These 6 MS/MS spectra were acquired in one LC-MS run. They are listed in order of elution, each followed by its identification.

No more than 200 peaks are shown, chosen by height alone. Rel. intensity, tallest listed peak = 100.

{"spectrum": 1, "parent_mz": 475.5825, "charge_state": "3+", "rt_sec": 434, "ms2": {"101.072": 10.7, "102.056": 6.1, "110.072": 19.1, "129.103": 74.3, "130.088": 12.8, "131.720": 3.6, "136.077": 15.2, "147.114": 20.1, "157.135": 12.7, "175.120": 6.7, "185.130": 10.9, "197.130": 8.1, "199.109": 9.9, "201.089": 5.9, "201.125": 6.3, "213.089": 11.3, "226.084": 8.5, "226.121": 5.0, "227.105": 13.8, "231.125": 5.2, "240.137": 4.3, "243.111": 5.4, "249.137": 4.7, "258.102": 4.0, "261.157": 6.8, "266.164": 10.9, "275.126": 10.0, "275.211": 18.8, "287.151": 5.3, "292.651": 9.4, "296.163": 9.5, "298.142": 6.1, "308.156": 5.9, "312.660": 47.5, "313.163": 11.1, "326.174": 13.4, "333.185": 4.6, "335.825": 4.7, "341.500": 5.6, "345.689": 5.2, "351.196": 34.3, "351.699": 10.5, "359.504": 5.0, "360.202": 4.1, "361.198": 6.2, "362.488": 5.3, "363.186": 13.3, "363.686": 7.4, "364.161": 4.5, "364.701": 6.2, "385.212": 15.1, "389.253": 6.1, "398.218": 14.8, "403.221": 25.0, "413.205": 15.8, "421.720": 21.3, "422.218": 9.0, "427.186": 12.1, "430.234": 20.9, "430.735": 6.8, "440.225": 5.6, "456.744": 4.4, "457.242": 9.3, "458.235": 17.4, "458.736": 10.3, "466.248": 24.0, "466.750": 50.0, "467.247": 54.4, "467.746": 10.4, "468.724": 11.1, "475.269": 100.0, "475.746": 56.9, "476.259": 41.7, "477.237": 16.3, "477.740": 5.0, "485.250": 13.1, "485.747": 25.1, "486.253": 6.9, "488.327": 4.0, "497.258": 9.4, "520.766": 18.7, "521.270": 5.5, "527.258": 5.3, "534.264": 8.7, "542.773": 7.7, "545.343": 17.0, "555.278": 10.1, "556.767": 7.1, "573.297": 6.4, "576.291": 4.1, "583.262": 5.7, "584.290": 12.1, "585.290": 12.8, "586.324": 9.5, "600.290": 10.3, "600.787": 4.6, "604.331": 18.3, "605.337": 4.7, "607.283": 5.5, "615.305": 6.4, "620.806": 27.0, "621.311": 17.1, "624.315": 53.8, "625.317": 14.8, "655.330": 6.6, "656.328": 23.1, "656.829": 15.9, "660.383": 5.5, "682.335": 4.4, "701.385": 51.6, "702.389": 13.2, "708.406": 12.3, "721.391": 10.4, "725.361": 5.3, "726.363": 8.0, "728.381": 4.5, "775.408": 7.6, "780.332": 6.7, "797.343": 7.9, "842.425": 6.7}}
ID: LAAEAGHDAQSARK 0.99
Modifications: none | Elemental formula: C58H97N21O21 | Theoretical neutral mass: 1423.7168 Da
Fragment annotation: 101.072: Q immonium | 102.056: E immonium | 110.072: H immonium | 129.103: y1-H2O | 130.088: y1-NH3 | 147.114: y1 | 157.135: a2 | 185.130: b2 | 385.212: b4 | 456.744: y8(2+) | 485.250: y9(2+) | 520.766: y10(2+) | 521.270: y10(2+) M+1 | 576.291: y11-H2O(2+) | 585.290: y11(2+) | 620.806: y12(2+) | 621.311: y12(2+) M+1 | 656.328: y13(2+) | 656.829: y13(2+) M+1 | 660.383: y6 | 775.408: y7
Likely also present: KHHPDLNQNDPEAEKK, charge 4, m/z 475.74; its peaks: 266.164: b2 | 275.211: y2 | 403.221: b3 | 604.331: y5 | 615.305: b5 | 701.385: y6

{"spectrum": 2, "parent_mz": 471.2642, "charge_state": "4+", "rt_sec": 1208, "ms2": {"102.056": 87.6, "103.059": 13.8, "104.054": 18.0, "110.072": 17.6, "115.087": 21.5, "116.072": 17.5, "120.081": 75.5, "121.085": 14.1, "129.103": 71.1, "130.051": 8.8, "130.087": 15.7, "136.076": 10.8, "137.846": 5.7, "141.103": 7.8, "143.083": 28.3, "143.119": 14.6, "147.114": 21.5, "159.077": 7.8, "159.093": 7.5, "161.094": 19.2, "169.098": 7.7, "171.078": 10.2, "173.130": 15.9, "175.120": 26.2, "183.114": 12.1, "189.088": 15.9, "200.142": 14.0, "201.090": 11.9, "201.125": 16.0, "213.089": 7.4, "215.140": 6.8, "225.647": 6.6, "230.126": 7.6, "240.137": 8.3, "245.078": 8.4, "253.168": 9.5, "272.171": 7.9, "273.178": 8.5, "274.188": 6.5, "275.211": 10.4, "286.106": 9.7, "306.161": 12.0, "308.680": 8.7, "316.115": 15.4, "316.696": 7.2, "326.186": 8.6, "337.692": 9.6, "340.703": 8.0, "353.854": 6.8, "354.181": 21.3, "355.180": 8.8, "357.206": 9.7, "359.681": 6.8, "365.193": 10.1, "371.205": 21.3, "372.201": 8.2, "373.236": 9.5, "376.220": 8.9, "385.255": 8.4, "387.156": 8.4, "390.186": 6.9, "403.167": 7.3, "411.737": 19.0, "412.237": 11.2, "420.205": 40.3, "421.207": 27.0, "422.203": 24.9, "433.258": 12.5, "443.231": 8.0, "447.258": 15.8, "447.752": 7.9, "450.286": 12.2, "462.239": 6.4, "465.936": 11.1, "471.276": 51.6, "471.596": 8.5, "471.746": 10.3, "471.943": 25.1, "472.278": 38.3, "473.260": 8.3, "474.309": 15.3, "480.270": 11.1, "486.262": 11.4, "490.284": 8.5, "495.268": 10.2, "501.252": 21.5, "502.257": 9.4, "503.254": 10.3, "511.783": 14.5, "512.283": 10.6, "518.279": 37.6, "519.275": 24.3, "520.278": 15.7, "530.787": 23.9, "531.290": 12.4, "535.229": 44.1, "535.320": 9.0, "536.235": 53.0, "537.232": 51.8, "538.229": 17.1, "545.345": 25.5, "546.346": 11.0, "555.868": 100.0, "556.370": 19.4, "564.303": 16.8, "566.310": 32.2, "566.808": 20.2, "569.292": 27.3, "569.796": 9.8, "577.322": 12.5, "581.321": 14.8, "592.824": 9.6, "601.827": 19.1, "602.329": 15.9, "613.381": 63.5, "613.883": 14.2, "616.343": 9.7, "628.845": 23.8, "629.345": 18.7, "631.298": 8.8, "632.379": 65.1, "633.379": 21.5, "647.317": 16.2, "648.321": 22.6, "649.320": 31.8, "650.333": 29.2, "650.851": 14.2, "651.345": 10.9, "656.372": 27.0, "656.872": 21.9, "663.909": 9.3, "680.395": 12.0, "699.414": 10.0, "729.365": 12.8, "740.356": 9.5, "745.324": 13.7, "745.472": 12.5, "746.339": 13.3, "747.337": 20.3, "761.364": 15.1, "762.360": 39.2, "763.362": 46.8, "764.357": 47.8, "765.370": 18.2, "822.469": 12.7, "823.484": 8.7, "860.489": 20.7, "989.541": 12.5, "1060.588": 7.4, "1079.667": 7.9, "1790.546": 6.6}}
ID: KLHAMVAAAEDLSAAQKK 0.99
Modifications: none | Elemental formula: C81H140N24O25S | Theoretical neutral mass: 1881.0142 Da
Fragment annotation: 102.056: E immonium | 103.059: E immonium M+1 | 104.054: M immonium | 110.072: H immonium | 129.103: y1-H2O | 130.087: y1-NH3 | 147.114: y1 | 225.647: b4(2+) | 273.178: y5(2+) | 275.211: y2 | 316.115: int AED | 316.696: y6(2+) | 340.703: b6(2+) | 373.236: y7(2+) | 376.220: b7(2+) | 387.156: int AAED | 411.737: b8(2+) | 412.237: b8(2+) M+1 | 433.258: b4-NH3 | 447.258: b9(2+) | 450.286: b4 | 474.309: y4 | 486.262: y9-H2O(2+) | 495.268: y9(2+) | 511.783: b10(2+) | 512.283: b10(2+) M+1 | 530.787: y10(2+) | 531.290: y10(2+) M+1 | 545.345: y5 | 546.346: y5 M+1 | 564.303: b5-NH3 | 566.310: y11(2+) | 566.808: y11(2+) M+1 | 569.292: b11(2+) | 569.796: b11(2+) M+1 | 581.321: b5 | 592.824: y12-H2O(2+) | 601.827: y12(2+) | 602.329: y12(2+) M+1 | 632.379: y6 | 633.379: y6 M+1 | 680.395: b6 | 745.472: y7 | 822.469: b8 | 860.489: y8 | 989.541: y9 | 1060.588: y10
Likely also present: KAGNFENLDNMR, charge 3, m/z 470.23; its peaks: 175.120: y1 | 200.142: b2 | 306.161: y2 | 371.205: b4 | 420.205: y3 | 518.279: b5 | 535.229: y4 | 647.317: b6 | 648.321: y5 | 761.364: b7 | 762.360: y6

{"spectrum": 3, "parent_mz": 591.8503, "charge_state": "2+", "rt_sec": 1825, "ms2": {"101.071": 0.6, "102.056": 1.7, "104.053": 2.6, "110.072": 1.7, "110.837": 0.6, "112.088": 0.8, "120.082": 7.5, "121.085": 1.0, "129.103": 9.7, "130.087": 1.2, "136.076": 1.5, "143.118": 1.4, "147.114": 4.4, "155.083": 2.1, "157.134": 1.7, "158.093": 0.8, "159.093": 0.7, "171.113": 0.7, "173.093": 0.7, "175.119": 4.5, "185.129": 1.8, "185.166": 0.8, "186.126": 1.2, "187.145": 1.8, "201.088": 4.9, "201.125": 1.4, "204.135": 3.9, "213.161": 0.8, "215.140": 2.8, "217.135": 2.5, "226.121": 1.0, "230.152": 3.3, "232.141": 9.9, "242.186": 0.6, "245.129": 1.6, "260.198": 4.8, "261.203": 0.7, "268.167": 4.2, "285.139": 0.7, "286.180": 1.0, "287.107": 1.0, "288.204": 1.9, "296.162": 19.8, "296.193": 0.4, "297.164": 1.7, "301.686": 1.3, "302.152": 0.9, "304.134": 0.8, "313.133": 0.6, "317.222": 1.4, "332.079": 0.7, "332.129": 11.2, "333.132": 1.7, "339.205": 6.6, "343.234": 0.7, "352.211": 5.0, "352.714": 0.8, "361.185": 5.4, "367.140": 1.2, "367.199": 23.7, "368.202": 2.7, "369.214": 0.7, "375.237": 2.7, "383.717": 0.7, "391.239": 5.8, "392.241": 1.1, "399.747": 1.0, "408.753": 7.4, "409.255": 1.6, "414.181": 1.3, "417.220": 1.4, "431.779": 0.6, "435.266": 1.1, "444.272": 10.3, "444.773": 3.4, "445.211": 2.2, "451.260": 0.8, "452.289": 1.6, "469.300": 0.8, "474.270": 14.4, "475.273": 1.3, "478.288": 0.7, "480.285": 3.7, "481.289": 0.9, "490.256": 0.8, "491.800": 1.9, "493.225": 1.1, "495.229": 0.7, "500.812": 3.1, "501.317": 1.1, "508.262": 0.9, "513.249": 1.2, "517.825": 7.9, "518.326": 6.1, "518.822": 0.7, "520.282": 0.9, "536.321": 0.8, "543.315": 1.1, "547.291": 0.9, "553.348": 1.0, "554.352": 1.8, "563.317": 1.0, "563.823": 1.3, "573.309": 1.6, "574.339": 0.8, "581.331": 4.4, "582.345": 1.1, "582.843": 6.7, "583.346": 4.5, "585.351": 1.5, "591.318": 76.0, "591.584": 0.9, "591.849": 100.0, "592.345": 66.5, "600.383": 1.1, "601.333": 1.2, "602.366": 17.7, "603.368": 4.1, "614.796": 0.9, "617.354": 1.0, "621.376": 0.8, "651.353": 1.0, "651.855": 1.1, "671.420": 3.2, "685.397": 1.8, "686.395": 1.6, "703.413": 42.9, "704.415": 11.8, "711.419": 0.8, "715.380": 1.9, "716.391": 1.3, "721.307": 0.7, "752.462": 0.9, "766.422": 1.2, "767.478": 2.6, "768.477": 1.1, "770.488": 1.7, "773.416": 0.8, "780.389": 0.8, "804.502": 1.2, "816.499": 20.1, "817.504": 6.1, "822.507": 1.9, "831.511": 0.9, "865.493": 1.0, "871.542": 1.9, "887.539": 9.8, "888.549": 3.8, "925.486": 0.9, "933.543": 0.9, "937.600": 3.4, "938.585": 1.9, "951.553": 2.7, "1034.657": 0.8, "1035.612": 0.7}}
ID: [Gln->pyro-Glu]-QALALTKLEGR 0.99
Modifications: cyclisation to pyroglutamate on the N-terminus | Elemental formula: C52H91N15O16 | Theoretical neutral mass: 1181.6768 Da
Fragment annotation: 101.071: Q immonium | 102.056: E immonium | 112.088: R-NH3 immonium | 155.083: a2 | 157.134: int AL-CO | 158.093: y1-NH3 | 175.119: y1 | 185.129: int AL | 187.145: int LT-CO | 215.140: int LT | 230.152: int TK | 232.141: y2 | 242.186: int KL | 268.167: a3 | 286.180: int ALT | 296.162: b3 | 297.164: b3 M+1 | 301.686: y5(2+) | 339.205: a4 | 343.234: int LTK | 352.211: y6(2+) | 352.714: y6(2+) M+1 | 361.185: y3 | 367.199: b4 | 368.202: b4 M+1 | 399.747: y7-H2O(2+) | 408.753: y7(2+) | 409.255: y7(2+) M+1 | 435.266: y8-H2O(2+) | 444.272: y8(2+) | 444.773: y8(2+) M+1 | 452.289: a5 | 474.270: y4 | 475.273: y4 M+1 | 480.285: b5 | 481.289: b5 M+1 | 500.812: y9(2+) | 501.317: y9(2+) M+1 | 563.317: b6-H2O | 581.331: b6 | 582.843: prec-H2O(2+) | 583.346: prec-H2O(2+) M+1 | 591.849: prec(2+) | 602.366: y5 | 603.368: y5 M+1 | 685.397: y6-H2O | 686.395: y6-H2O M+1 | 703.413: y6 | 704.415: y6 M+1 | 804.502: b8-H2O | 816.499: y7 | 817.504: y7 M+1 | 822.507: b8 | 887.539: y8 | 888.549: y8 M+1 | 933.543: b9-H2O | 951.553: b9
Likely also present: FPGLTLHVIGK, charge 2, m/z 591.36; its peaks: 147.114: y1 | 204.135: y2 | 245.129: b2 | 302.152: b3 | 317.222: y3 | 553.348: y5 | 767.478: y7 | 865.493: b8

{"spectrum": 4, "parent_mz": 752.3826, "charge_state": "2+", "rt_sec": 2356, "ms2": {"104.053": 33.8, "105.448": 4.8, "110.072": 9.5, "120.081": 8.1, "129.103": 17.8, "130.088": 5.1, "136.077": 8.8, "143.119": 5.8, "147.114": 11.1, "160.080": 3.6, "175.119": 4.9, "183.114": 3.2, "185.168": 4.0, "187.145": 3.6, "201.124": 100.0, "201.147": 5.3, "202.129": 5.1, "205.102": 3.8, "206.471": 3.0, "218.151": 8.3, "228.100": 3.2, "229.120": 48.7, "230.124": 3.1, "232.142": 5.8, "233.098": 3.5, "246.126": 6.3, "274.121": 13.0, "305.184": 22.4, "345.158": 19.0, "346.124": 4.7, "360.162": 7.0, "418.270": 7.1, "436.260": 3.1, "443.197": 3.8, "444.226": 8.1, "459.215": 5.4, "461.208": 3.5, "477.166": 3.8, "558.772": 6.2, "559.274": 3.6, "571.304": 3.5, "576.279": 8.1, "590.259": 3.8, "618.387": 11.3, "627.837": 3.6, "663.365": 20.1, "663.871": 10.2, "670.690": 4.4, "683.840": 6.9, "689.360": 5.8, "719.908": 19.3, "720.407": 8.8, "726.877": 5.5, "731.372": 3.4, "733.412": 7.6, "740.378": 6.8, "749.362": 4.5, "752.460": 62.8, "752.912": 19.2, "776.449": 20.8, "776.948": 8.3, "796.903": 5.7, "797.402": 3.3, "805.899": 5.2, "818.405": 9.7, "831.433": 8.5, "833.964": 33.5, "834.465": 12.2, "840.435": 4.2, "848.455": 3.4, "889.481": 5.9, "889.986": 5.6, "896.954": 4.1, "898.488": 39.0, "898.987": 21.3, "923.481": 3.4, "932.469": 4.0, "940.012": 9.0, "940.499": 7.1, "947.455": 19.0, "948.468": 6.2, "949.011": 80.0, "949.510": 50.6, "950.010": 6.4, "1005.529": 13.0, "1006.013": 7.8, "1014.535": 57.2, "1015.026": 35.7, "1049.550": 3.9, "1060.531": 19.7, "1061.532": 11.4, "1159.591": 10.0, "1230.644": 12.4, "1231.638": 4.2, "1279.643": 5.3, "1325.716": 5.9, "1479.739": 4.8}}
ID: SWAVIEELSAADGR 0.99
Modifications: none | Elemental formula: C65H102N18O23 | Theoretical neutral mass: 1502.7365 Da
Fragment annotation: 175.119: y1 | 232.142: y2 | 246.126: a2 | 274.121: b2 | 345.158: b3 | 444.226: b4 | 571.304: y11-H2O(2+) | 576.279: y6 | 689.360: y7 | 818.405: y8 | 947.455: y9 | 1060.531: y10 | 1061.532: y10 M+1 | 1159.591: y11 | 1230.644: y12 | 1231.638: y12 M+1
Likely also present: DLMTEDLIALRHDDSLLSAK, charge 3, m/z 752.73; its peaks: 147.114: y1 | 218.151: y2 | 229.120: b2 | 305.184: y3 | 360.162: b3 | 418.270: y4 | 461.208: b4 | 618.387: y6 | 733.412: y7 | 1325.716: y12

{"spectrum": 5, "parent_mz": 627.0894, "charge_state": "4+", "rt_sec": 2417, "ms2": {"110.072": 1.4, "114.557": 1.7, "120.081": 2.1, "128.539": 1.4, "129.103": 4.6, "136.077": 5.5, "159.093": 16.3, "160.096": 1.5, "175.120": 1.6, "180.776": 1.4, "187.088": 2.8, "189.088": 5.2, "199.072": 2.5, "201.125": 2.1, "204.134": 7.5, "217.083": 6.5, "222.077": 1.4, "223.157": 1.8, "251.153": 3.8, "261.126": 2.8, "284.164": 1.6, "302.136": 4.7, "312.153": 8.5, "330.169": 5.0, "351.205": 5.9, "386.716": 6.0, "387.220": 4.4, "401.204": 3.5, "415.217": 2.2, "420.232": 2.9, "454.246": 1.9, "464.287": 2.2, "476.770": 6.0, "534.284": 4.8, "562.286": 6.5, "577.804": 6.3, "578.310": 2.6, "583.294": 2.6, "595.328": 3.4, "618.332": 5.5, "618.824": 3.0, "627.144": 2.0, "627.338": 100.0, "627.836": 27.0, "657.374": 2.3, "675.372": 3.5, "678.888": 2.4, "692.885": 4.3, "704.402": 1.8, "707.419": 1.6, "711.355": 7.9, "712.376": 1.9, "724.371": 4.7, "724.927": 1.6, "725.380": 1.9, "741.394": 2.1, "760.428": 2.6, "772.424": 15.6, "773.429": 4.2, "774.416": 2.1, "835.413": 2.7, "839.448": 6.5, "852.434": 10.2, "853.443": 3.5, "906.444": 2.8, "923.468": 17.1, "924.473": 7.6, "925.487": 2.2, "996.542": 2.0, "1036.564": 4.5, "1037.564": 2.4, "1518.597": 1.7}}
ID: HLTLFEKPYIAAYWPLTDAAGK 0.90
Modifications: none | Elemental formula: C121H177N27O31 | Theoretical neutral mass: 2504.3104 Da
Fragment annotation: 110.072: H immonium | 120.081: F immonium | 129.103: y1-H2O | 136.077: Y immonium | 159.093: W immonium | 160.096: W immonium M+1 | 204.134: y2 | 223.157: a2 | 251.153: b2 | 330.169: int LTD | 386.716: y8(2+) | 387.220: y8(2+) M+1 | 401.204: int LTDA | 562.286: y6 | 657.374: b11(2+) | 675.372: y7 | 692.885: b12(2+) | 741.394: b6 | 772.424: y8 | 773.429: y8 M+1 | 774.416: b13(2+)

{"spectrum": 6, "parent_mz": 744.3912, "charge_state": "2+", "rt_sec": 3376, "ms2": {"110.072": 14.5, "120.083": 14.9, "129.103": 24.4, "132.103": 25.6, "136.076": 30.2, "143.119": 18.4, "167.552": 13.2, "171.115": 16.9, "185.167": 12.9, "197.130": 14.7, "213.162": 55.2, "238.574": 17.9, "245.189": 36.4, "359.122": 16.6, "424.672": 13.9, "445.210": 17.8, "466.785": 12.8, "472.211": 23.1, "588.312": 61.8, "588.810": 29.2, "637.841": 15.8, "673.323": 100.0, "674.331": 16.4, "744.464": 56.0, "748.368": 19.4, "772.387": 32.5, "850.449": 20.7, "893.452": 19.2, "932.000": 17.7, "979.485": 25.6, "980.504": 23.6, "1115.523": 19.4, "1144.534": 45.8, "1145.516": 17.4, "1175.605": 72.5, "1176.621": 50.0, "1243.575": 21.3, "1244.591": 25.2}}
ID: GLDGEPAEFLDVII 0.90
Modifications: none | Elemental formula: C68H106N14O23 | Theoretical neutral mass: 1486.7555 Da
Fragment annotation: 120.083: F immonium | 132.103: y1 | 143.119: a2 | 171.115: b2 | 245.189: y2 | 472.211: b5 | 1144.534: b11

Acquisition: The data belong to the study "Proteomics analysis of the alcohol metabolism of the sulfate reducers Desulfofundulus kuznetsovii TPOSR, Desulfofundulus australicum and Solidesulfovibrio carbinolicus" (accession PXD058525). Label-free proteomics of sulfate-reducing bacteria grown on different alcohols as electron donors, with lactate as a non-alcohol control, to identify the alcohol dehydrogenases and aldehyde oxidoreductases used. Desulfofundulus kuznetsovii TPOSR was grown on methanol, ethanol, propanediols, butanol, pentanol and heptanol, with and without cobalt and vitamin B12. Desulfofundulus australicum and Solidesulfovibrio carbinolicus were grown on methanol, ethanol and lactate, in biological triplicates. Conditions of this sample: material: cells; genotype: wild type; treatment: electron donor: methanol; dose: 20 mM; medium: sulfate basal medium with cobalt and vitamin B12; time: mid-exponential phase. Digest: trypsin. Fragmentation: HCD; instrument: Orbitrap Exploris 480.